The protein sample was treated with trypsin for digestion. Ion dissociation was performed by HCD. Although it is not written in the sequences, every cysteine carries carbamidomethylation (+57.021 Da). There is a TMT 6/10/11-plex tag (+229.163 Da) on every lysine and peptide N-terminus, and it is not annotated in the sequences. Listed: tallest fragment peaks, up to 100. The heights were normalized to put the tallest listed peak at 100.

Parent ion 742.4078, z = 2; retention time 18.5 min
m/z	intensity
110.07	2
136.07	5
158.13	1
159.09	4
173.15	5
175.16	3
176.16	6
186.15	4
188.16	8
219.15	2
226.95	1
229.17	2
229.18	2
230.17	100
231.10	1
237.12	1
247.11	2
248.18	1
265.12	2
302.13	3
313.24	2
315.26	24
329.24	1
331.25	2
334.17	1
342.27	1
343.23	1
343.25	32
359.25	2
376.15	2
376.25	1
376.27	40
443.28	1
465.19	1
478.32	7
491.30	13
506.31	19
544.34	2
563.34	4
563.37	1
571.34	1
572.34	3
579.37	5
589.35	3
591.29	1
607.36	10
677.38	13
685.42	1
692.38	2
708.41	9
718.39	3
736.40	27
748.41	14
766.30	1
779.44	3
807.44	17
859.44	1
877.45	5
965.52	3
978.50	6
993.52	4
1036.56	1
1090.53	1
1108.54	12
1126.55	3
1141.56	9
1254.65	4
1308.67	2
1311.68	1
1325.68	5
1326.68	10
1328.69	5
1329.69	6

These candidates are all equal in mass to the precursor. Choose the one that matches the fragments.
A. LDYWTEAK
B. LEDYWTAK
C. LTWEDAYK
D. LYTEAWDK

It is D, LYTEAWDK. Ion types: b and y; matched: 5 for A, 4 for B, 4 for C and 14 for D.

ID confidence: very strong, 99%
Peak annotations:
ion	m/z
y1	376.27
y2	491.30
y3	677.38
y4	748.41
y5	877.45
y6	978.50
y7	1141.56
b1	343.25
b2	506.31
b3	607.36
b4	736.40
b5	807.44
b6	993.52
b7	1108.54
y1-NH3	359.25
y5-H2O	859.44
b3-H2O	589.35
b4-H2O	718.39
b7-H2O	1090.53
a1	315.26
a2	478.32
a3	579.37
a4	708.41
a5	779.44
a6	965.52
int. TE	231.10
int. YT-CO	237.12
int. YT-H2O	247.11
int. YT	265.12
int. TEA	302.13
int. YTEA	465.19
imm(Y)	136.07
imm(W)	159.09
tag ion	230.17